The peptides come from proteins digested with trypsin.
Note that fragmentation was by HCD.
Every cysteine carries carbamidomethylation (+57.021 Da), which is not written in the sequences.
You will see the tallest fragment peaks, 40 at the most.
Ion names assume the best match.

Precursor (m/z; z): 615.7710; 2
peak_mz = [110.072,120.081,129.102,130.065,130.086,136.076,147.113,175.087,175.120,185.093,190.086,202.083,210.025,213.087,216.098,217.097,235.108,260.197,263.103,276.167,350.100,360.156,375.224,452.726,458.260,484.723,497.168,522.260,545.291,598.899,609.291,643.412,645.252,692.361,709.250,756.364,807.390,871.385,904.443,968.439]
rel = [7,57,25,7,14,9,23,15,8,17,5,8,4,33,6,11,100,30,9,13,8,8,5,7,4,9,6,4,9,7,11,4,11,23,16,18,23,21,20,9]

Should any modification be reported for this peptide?
Yes, the peptide is modified: oxidation on M7.

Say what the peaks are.
147.113,y1 +K
260.197,y2 +L
375.224,y3 +D
522.260,y4 +M[Oxidation]
609.291,y5 +S
756.364,y6 +F
871.385,y7 +D
968.439,y8 +P
484.723,y8 2+
263.103,b2 +DF
360.156,b3 +P
129.102,y1-H2O
130.086,y1-NH3
458.260,y4-CH4SO
545.291,y5-CH4SO
692.361,y6-CH4SO
807.390,y7-CH4SO
904.443,y8-CH4SO
452.726,y8-CH4SO 2+
235.108,a2
185.093,PD-CO internal
213.087,PD internal
350.100,SM[Oxidation]D internal
497.168,DFSM[Oxidation] internal
709.250,PDFSM[Oxidation]D internal
120.081,imm F

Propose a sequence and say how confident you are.
DFPDFSM[Oxidation]DLK 0.99

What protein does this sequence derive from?
Cilia- and flagella-associated protein 47 (CFAP47, Q6ZTR5), residues 1095 to 1104.

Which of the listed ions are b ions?
b2 and b3.